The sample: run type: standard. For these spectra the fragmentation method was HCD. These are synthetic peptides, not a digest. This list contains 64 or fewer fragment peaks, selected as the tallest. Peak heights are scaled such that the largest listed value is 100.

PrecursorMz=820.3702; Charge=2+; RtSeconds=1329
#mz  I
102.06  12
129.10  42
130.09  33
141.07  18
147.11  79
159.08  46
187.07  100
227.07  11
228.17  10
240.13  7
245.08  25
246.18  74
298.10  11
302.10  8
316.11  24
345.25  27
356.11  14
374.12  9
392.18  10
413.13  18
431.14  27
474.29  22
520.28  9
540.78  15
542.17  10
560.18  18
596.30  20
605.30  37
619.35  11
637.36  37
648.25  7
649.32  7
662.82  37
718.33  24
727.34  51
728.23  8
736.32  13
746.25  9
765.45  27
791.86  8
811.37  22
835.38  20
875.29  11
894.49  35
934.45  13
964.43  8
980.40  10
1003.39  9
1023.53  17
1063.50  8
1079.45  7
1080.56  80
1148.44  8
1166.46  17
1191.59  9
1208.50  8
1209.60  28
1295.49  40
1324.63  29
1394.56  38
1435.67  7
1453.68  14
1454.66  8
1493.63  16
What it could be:
#1 GEEDEGEEKYEVVK (confident)
Modifications: none
Chemical formula: C69H106N16O30
Error: -0.1 ppm
Explained intensity: 91%
Precursor neutral mass: 1638.726 Da
Annotation:
147.11 → y1
246.18 → y2
345.25 → y3
474.29 → y4
637.36 → y5
765.45 → y6
894.49 → y7
1023.53 → y8
1080.56 → y9
540.78 → y9++
1209.60 → y10
605.30 → y10++
1324.63 → y11
662.82 → y11++
1453.68 → y12
727.34 → y12++
791.86 → y13++
187.07 → b2
316.11 → b3
431.14 → b4
560.18 → b5
746.25 → b7
875.29 → b8
1003.39 → b9
1166.46 → b10
1295.49 → b11
648.25 → b11++
1394.56 → b12
1493.63 → b13
129.10 → y1-H2O
130.09 → y1-NH3
228.17 → y2-H2O
619.35 → y5-H2O
1191.59 → y10-H2O
596.30 → y10-H2O++
1435.67 → y12-H2O
718.33 → y12-H2O++
298.10 → b3-H2O
413.13 → b4-H2O
542.17 → b5-H2O
728.23 → b7-H2O
1148.44 → b10-H2O
159.08 → a2
811.37 → precursor-H2O++
227.07 → int ED-H2O
245.08 → int ED
302.10 → int DEG
356.11 → int EED-H2O
374.12 → int EED
392.18 → int YEV
520.28 → int KYEV
102.06 → imm E